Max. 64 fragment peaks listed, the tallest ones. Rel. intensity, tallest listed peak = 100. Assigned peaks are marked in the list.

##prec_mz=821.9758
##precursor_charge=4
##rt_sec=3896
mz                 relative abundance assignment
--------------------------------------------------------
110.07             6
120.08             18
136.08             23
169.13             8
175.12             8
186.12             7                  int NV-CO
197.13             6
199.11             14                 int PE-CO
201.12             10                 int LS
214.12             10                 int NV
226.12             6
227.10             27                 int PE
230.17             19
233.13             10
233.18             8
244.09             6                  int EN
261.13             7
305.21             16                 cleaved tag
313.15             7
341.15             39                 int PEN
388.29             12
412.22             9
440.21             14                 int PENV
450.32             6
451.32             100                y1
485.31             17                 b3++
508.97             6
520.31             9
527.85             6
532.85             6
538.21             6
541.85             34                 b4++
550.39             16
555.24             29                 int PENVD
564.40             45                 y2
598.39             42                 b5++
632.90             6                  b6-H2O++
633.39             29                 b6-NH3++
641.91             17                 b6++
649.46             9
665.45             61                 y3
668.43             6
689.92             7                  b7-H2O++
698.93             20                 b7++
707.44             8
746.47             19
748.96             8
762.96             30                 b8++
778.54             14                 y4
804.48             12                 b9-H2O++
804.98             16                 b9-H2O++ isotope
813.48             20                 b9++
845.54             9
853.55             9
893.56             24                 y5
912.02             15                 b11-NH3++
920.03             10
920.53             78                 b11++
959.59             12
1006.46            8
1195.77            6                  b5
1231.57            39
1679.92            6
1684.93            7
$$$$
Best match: (+304.21)-MK(+304.21)TILSNQTVDIPENVDITLK(+304.21)
P(correct): 0.99
Elemental formula: C127[13C]21H253N29[15N]6O44S
Cleavages seen: 13 of 20
From protein: Large ribosomal subunit protein uL6 (RPL9, P32969)
Location: 1-21
Protein's organism: Homo sapiens

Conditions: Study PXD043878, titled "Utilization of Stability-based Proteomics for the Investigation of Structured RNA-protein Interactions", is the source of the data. Origin (species): Homo sapiens. Experimental condition: strain: LNCaP; material: nuclear lysate. Digested with trypsin. Acquired on Orbitrap Exploris 480 with HCD.